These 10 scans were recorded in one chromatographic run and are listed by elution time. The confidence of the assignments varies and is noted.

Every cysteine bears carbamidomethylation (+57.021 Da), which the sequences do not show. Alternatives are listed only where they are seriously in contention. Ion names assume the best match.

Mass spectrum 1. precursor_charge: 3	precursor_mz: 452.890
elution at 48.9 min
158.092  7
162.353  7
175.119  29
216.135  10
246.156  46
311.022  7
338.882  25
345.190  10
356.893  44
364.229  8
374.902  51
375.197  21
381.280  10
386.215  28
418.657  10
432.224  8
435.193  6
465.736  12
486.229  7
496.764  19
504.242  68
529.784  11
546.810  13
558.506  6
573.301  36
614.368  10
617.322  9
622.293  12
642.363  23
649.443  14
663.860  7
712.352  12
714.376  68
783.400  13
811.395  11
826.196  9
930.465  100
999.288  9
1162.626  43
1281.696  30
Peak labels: 175.119 -> y1 +R; 246.156 -> y2 +A; 375.197 -> y3 +E; 504.242 -> y4 +E; 617.322 -> y5 +I; 714.376 -> y6 +P; 622.293 -> y10^2+; 158.092 -> y1-NH3; 486.229 -> y4-H2O; 783.400 -> y7-H3PO4; 930.465 -> y8-H3PO4; 465.736 -> y8-H3PO4^2+; 529.784 -> y9-H3PO4^2+; 573.301 -> y10-H3PO4^2+; 642.363 -> b6-H3PO4; 216.135 -> internal-SK
Match: ISKFS(ph)PIEEAR
How sure: 99%

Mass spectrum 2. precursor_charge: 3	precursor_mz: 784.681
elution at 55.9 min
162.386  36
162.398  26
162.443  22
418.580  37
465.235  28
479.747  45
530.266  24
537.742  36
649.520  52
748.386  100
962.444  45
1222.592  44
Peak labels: 962.444 -> y8; 465.235 -> b4; 537.742 -> b9^2+; 748.386 -> b7-H3PO4
Match: RGHNTS(ph)IIDMGQEDENQLSK
How sure: 35%
Other contenders: RGHNT(ph)SIIDMGQEDENQLSK (confidence 20%)

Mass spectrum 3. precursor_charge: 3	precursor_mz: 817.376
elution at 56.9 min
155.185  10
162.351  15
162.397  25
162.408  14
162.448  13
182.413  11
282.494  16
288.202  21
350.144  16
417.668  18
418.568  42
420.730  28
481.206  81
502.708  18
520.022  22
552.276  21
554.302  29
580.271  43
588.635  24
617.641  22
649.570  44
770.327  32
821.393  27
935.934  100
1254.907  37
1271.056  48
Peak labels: 288.202 -> y2 +IR; 554.302 -> y4 +EH; 770.327 -> y12^2+; 935.934 -> y15^2+ +AFI; 481.206 -> b4; 580.271 -> b5 +V; 552.276 -> a5
Match: DDIHVAFICTENTNHEEHIR
How sure: 90%

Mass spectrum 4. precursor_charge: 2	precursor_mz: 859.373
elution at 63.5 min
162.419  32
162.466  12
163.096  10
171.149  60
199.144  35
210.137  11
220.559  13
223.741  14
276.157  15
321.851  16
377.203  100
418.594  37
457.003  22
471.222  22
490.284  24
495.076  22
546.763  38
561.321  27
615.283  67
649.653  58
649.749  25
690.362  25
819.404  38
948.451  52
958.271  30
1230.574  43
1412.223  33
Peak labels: 276.157 -> y2 +EK; 377.203 -> y3 +T; 490.284 -> y4 +L; 561.321 -> y5 +A; 690.362 -> y6 +E; 819.404 -> y7 +E; 948.451 -> y8 +E; 199.144 -> b2 +VV; 171.149 -> a2
Match: VVSS(ph)TSEEEEALTEK
How sure: 35%
Other contenders: VVSST(ph)SEEEEALTEK (confidence 30%); VVSSTS(ph)EEEEALTEK (confidence 15%); VVS(ph)STSEEEEALTEK (confidence 15%)

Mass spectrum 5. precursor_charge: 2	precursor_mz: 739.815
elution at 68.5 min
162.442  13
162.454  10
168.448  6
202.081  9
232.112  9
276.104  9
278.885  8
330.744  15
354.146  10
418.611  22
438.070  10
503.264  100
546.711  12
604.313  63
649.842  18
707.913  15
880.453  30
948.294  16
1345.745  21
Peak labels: 503.264 -> y4; 604.313 -> y5 +T; 880.453 -> y7 +YL; 202.081 -> b2 +SN
Match: SNS(ph)TEYLTPCVK
How sure: 60%
Other contenders: SNST(ph)EYLTPCVK (confidence 25%)

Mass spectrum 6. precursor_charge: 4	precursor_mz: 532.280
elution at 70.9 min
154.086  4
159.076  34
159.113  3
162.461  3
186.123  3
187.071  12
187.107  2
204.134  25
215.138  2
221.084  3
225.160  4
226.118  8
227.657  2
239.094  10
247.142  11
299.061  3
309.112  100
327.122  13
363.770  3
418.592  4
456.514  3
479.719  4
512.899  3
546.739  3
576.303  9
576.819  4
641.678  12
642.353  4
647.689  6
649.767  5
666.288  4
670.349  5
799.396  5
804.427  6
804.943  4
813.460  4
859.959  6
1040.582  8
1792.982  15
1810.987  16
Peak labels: 204.134 -> y2 +GK; 670.349 -> y6; 799.396 -> y7 +E; 1040.582 -> y9 +LK; 1810.987 -> y16; 187.071 -> b2 +DA; 186.123 -> y2-H2O; 187.107 -> y2-NH3; 576.303 -> y10-H2O^2+; 804.427 -> y14-NH3^2+; 1792.982 -> y16-H2O; 159.076 -> a2
Match: DAESVDKVLELKEHTLDGK
How sure: 90%

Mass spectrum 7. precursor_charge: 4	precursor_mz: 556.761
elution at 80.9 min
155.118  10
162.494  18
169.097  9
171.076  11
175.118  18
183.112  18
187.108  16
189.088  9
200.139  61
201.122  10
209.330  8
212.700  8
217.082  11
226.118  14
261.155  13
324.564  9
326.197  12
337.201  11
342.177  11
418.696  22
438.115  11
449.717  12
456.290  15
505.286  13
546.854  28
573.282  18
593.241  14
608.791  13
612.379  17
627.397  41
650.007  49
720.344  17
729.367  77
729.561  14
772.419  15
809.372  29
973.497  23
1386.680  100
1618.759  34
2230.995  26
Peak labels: 261.155 -> y2 +NK; 505.286 -> y4 +LM; 573.282 -> y9^2+; 608.791 -> y10^2+ +A; 1386.680 -> y12 +GL; 729.367 -> y13^2+ +A; 809.372 -> y14^2+ +C; 200.139 -> a2
Match: NLTDYCAGLAHDKEMLMNK
How sure: 90%

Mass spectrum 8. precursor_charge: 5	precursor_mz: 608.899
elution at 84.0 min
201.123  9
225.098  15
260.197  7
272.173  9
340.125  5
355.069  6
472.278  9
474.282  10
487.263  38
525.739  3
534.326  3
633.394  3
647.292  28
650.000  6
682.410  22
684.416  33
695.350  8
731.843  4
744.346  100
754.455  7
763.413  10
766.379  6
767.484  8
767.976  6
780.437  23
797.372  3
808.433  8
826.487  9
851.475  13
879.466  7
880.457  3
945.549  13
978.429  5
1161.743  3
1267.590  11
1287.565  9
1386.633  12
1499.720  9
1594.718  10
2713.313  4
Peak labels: 272.173 -> y2 +PR; 487.263 -> y4 +SQ; 647.292 -> y5 +C; 744.346 -> y6 +P; 225.098 -> b2 +SH; 340.125 -> b3 +D; 695.350 -> b6 +NKL; 808.433 -> b7 +L; 879.466 -> b8 +A; 1267.590 -> b12; 766.379 -> b21^3+; 780.437 -> a7; 851.475 -> a8
Match: SHDNKLLASADDFGKVHLFSNPCSQPR
How sure: 90%

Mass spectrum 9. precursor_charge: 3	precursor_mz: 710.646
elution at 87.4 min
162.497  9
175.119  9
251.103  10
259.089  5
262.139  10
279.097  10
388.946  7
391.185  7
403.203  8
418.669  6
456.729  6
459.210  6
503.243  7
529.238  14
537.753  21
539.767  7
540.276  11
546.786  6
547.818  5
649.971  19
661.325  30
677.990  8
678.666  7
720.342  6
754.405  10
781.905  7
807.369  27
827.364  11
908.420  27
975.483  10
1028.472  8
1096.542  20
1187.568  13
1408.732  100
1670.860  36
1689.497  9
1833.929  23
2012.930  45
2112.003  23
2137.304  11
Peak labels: 262.139 -> y2 +DK; 391.185 -> y3 +E; 720.342 -> y6 +SLE; 807.369 -> y7 +S; 908.420 -> y8 +T; 503.243 -> y9^2+ +P; 279.097 -> b2 +DY; 529.238 -> b4 +LH; 537.753 -> y10-H3PO4^2+; 1187.568 -> y11-H3PO4; 827.364 -> b8-H2O; 251.103 -> a2; 677.990 -> precursor-H3PO4^3+; 459.210 -> internal-SLEE
Match: DYLHSAGTIS(ph)PTSSLEEDK
How sure: 98%

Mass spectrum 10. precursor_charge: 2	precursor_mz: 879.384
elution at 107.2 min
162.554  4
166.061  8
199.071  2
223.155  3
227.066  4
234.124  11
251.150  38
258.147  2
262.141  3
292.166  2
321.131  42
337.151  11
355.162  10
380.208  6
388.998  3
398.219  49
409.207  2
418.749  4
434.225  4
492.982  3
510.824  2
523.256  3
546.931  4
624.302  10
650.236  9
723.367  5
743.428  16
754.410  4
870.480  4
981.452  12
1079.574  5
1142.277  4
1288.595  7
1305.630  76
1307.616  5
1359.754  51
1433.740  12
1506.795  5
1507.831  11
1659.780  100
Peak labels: 262.141 -> y2 +DK; 409.207 -> y3 +F; 523.256 -> y4 +N; 624.302 -> y5 +T; 723.367 -> y6 +V; 981.452 -> y8 +EE; 1305.630 -> y11 +PNL; 1433.740 -> y12 +K; 1288.595 -> y11-NH3; 227.066 -> b2-H3PO4; 355.162 -> b3-H3PO4
Match: (ac)-S(ph)DKPNLEEVTNFDK
How sure: 99%
Likely co-fragmented peptide: IHFPLATYAPVISAEK/2 at m/z 878.98, with 251.150 -> b2; 398.219 -> b3; 434.225 -> y4; 743.428 -> y7; 1359.754 -> y13

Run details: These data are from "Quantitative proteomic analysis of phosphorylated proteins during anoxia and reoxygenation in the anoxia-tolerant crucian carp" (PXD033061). Source species: Carassius carassius. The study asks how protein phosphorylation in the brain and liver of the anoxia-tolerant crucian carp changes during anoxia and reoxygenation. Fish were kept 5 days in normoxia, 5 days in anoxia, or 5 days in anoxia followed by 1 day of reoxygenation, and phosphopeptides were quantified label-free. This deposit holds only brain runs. Recorded for this sample: material: brain; extract: phosphopeptides (TiO2 enrichment). Digestion enzyme: trypsin. Measurements were performed with Q Exactive as the instrument.